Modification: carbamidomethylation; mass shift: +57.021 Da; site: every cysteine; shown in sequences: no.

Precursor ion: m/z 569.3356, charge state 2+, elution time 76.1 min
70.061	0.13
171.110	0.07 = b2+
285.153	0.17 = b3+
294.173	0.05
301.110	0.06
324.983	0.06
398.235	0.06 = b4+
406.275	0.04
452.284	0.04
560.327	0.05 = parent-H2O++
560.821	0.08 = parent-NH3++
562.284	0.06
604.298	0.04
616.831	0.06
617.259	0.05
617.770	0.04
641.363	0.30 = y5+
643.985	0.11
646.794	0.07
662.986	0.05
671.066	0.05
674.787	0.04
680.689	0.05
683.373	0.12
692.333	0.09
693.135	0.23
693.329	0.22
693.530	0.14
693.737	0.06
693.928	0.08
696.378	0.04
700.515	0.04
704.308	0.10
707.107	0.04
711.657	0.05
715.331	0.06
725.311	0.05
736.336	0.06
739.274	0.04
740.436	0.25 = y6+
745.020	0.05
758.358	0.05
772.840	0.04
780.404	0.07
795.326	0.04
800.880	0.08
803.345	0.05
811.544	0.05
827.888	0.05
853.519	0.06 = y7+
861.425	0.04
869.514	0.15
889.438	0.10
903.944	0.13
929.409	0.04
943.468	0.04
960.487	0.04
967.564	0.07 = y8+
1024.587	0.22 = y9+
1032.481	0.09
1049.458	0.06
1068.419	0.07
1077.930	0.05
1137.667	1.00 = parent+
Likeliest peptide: LGNLVLSFFK
Posterior probability: 0.99
Other candidates: none found
Modified residues: none | Chemical formula: C56H88N12O13 | Share of listed intensity explained: 38% | Backbone bonds with an ion: 5 of 9 | Protein: Uncharacterized protein (CPM_1139, A0A1N5UVZ9) | Stretches of unproven order: L6-K10

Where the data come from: Source species: Cuniculiplasma divulgatum. Experimental condition: strain: S5 (JCM 30642T); material: cells; medium: modified DSMZ medium 88. Proteins were proteolysed with trypsin.